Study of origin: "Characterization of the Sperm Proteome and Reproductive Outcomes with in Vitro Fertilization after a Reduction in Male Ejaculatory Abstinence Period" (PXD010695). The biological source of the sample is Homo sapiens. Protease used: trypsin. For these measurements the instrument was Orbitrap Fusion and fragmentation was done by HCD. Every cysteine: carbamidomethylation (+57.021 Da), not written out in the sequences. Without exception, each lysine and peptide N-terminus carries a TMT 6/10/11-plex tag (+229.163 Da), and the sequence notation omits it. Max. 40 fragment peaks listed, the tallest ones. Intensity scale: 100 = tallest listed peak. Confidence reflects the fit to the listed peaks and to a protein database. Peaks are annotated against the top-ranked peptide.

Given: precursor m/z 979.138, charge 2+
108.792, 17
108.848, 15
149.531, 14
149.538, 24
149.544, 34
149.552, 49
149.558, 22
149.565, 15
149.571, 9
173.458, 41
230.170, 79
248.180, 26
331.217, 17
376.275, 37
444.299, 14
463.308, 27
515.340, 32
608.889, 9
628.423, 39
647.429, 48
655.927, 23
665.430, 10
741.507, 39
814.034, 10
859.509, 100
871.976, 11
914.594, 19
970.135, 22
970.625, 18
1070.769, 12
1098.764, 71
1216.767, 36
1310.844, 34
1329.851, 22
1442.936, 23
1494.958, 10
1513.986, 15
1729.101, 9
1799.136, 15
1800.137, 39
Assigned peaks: y(1) +K = 376.275; y(2) +S = 463.308; y(4) +AI = 647.429; y(6) +PD = 859.509; y(7) +K = 1216.767; y(7)^2 = 608.889; y(8) +I = 1329.851; y(8)^2 = 665.430; y(9) +L = 1442.936; y(10) +A = 1513.986; y(11)^2 +L = 814.034; b(1) +T = 331.217; b(2) +L = 444.299; b(3) +A = 515.340; b(4) +L = 628.423; b(5) +I = 741.507; b(6) +K = 1098.764; b(8) +PD = 1310.844; b(8)^2 = 655.927; b(10) +AI = 1494.958; a(6) = 1070.769; precursor-18^2 = 970.135; precursor-17^2 = 970.625; cleaved tag = 230.170
Call: TLALIKPDAISK
Estimated confidence: high, 99%
Modifications: only the fixed ones
Theoretical neutral mass: 1956.2592 Da
Intensity explained: 67%
From protein: Nucleoside diphosphate kinase homolog 7 (NME7, Q9Y5B8)
Position in protein: 94-105
Species: Homo sapiens
Measured neutral mass: 1956.261 Da
Residues the ladder does not order: P7-D8, A9-I10